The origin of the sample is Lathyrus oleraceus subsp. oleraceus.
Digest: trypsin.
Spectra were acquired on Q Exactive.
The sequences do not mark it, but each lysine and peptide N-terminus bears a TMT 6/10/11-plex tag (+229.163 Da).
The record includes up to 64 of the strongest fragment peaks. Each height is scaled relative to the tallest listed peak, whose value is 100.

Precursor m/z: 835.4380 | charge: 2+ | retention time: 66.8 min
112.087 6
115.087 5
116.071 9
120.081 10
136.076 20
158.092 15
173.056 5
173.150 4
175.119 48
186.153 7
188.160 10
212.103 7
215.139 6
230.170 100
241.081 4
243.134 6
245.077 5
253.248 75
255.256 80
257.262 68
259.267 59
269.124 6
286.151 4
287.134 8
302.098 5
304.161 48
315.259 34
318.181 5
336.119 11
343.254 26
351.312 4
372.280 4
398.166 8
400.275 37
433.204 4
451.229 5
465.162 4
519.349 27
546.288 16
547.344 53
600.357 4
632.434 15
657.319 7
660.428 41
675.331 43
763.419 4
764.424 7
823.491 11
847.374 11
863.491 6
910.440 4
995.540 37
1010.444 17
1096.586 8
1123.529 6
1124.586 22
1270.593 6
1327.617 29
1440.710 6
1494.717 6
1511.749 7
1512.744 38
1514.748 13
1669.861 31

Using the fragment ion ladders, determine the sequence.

Precursor m/z = 835.4380, charge = 2+, neutral mass = 1668.861 Da.

y fragments, read from the C-terminus, starting with one water and one proton (19.018):
y1 175.119: +156.101 = R
y2 304.161: +129.042 = E
y3 433.204: +129.043 = E
y4 546.288: +113.084 = L/I
y5 675.331: +129.043 = E
y7 847.374: +172.043 = a gap that may be D + G (this step gives no order)
y8 1010.444: +163.070 = Y
y9 1123.529: +113.085 = L/I
y10 1270.593: +147.064 = F
y11 1327.617: +57.024 = G
Beyond the last y ion, up to the whole peptide (MH+): 342.25 = L/I with the terminal +229.16

Stepping through the b ions from the N-terminus, beginning from a proton (1.007):
b1 343.254: +342.247 = L/I with the terminal +229.16
b2 400.275: +57.021 = G
b3 547.344: +147.069 = F
b4 660.428: +113.084 = L/I
b5 823.491: +163.063 = Y
b7 995.540: +172.049 = a gap that may be D + G (this step gives no order)
b8 1124.586: +129.046 = E

That gives LGFLY{172.049}ELEER; these steps do not settle the rest. I and L are not distinguished.

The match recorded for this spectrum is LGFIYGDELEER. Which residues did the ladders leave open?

GD accounts for the 172.049 gap (calc. 172.048).
The whole peptide comes to 1668.856 Da, against 1668.861 measured.

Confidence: 99%
Explained peaks: 175.119 -> y1, 304.161 -> y2, 433.204 -> y3, 546.288 -> y4, 675.331 -> y5, 847.374 -> y7, 1010.444 -> y8, 1123.529 -> y9, 1270.593 -> y10, 1327.617 -> y11, 343.254 -> b1, 400.275 -> b2, 547.344 -> b3, 660.428 -> b4, 823.491 -> b5, 995.540 -> b7, 1124.586 -> b8, 158.092 -> y1-NH3, 286.151 -> y2-H2O, 287.134 -> y2-NH3, 657.319 -> y5-H2O, 315.259 -> a1, 372.280 -> a2, 519.349 -> a3, 632.434 -> a4, 1096.586 -> a8, 1669.861 -> p, 173.056 -> int(GD), 215.139 -> int(EL-CO), 243.134 -> int(EL), 245.077 -> int(DE), 302.098 -> int(GDE), 318.181 -> int(GFI), 336.119 -> int(YGD), 465.162 -> int(YGDE), 112.087 -> R-NH3 immonium, 120.081 -> F immonium, 136.076 -> Y immonium, 230.170 -> cleaved tag